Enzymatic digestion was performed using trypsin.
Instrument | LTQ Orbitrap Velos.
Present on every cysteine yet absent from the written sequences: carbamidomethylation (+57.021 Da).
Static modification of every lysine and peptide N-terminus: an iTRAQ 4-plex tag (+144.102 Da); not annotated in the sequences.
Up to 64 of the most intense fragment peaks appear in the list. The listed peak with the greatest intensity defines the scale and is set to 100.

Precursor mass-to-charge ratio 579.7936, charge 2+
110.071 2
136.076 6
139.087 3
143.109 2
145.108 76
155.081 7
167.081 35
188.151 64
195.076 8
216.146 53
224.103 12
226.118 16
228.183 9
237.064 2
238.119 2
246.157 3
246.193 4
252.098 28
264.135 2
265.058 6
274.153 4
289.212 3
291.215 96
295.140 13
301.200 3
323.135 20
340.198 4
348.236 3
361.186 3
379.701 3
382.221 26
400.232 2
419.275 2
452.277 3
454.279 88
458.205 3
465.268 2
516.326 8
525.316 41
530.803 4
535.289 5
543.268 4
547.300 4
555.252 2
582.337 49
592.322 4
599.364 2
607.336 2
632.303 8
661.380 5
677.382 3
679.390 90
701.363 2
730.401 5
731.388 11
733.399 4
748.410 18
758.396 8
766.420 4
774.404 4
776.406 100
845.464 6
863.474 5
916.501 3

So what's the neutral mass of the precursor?
Using (m/z − 1.00728) × 2, the mass is 1157.573 Da.

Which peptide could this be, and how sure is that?
APS[Phospho]PGAYK (0.99)

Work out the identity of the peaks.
{"291.22": "y1", "454.28": "y2", "525.32": "y3", "582.34": "y4", "679.39": "y5", "340.20": "y5 2+", "216.15": "b1", "748.41": "y6-H3PO4", "845.46": "y7-H3PO4", "382.22": "b3-H3PO4", "607.34": "b6-H3PO4", "188.15": "a1", "530.80": "p-H3PO4 2+", "155.08": "PG internal", "226.12": "PGA internal", "237.06": "PS[Phospho]-CO internal", "265.06": "PS[Phospho] internal", "136.08": "imm. Y", "145.11": "whole tag"}

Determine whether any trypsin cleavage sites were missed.
No missed sites.

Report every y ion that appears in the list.
y1, y2, y3, y4 and y5.

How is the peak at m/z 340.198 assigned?
m/z 340.198 is labelled y5 2+, which refers to the last 5 residues (PGAYK), charge 2+.

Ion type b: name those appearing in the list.
b1.